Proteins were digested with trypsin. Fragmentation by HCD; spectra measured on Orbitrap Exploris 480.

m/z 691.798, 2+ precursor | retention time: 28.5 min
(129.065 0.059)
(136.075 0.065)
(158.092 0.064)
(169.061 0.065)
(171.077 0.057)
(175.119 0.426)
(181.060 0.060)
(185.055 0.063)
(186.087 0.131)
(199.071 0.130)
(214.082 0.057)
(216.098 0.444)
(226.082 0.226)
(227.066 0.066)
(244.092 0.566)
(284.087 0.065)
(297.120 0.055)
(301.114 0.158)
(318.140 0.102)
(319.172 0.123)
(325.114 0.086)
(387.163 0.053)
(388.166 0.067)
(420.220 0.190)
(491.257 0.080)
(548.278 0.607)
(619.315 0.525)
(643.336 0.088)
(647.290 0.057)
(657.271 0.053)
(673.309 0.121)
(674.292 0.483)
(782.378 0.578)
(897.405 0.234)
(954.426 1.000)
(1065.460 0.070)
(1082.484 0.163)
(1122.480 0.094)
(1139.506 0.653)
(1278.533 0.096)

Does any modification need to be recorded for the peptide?
No, there is none to report.

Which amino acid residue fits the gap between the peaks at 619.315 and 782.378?
The gap amounts to 163.063; the matching residue is tyrosine (Y) at residue mass 163.063.

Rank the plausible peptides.
NEGQGDYAGATSGR
Match probability: 99%

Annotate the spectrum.
129.065 (internal-AG); 136.075 (Imm-Y); 158.092 (y_1-NH3); 175.119 (y_1); 186.087 (internal-GQ); 216.098 (a_2); 226.082 (b_2-H2O); 227.066 (b_2-NH3); 244.092 (b_2); 284.087 (b_3-NH3); 301.114 (b_3); 319.172 (y_3); 420.220 (y_4); 491.257 (y_5); 548.278 (y_6); 619.315 (y_7); 782.378 (y_8); 897.405 (y_9); 954.426 (y_10); 1065.460 (y_11-NH3); 1082.484 (y_11); 1122.480 (y_12-NH3); 1139.506 (y_12)

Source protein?
Eukaryotic translation initiation factor 3 subunit C (AXG93_1247s1120, A0A176WN22), residues 849 to 862.

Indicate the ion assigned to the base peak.
Assignment for m/z 954.426: y_10, i.e. the last 10 residues (GDYAGATSGR), charge 1+.

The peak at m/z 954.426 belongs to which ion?
m/z 954.426 is y_10: the last 10 residues (GDYAGATSGR), charge 1+.